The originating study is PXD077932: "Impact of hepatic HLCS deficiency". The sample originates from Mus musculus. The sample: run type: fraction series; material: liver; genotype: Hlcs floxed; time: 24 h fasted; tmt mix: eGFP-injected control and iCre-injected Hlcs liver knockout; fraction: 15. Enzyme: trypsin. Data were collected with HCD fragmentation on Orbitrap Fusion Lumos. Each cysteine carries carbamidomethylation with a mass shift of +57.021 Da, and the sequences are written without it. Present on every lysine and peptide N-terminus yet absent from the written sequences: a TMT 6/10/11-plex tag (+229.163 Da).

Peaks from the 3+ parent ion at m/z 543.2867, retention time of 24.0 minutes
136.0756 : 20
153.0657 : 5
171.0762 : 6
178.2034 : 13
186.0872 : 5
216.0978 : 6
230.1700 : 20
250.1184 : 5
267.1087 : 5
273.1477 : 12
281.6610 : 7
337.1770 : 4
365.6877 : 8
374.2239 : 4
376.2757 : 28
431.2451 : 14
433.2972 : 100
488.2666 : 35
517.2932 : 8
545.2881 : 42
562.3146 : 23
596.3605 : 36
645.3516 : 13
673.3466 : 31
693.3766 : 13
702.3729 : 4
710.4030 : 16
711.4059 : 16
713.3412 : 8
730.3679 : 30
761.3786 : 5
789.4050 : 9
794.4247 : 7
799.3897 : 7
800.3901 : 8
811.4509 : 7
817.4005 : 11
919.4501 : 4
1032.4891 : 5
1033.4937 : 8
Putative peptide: GSGGGQGSTNYGK (0.99)
Modifications: only the fixed ones
Calculated monoisotopic mass: 1626.8367 Da
Share of listed intensity explained: 79%
Cleavages seen: 11 of 12
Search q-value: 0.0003
Source protein: Heterogeneous nuclear ribonucleoprotein A/B (Hnrnpab, Q99020)
Protein's organism: Mus musculus
Annotated peaks:
136.0756 : 20 = imm. Y
153.0657 : 5 = none
171.0762 : 6 = none
178.2034 : 13 = none
186.0872 : 5 = int(GQ)
216.0978 : 6 = int(TN)
230.1700 : 20 = tag ion
250.1184 : 5 = none
267.1087 : 5 = none
273.1477 : 12 = none
281.6610 : 7 = none
337.1770 : 4 = none
365.6877 : 8 = none
374.2239 : 4 = b2
376.2757 : 28 = y1
431.2451 : 14 = b3
433.2972 : 100 = y2
488.2666 : 35 = b4
517.2932 : 8 = a5
545.2881 : 42 = b5
562.3146 : 23 = none
596.3605 : 36 = y3
645.3516 : 13 = a6
673.3466 : 31 = b6
693.3766 : 13 = y4-17
702.3729 : 4 = a7
710.4030 : 16 = y4
711.4059 : 16 = none
713.3412 : 8 = b7-17
730.3679 : 30 = b7
761.3786 : 5 = none
789.4050 : 9 = a8
794.4247 : 7 = y5-17
799.3897 : 7 = b8-18
800.3901 : 8 = none
811.4509 : 7 = y5
817.4005 : 11 = b8
919.4501 : 4 = none
1032.4891 : 5 = b10
1033.4937 : 8 = none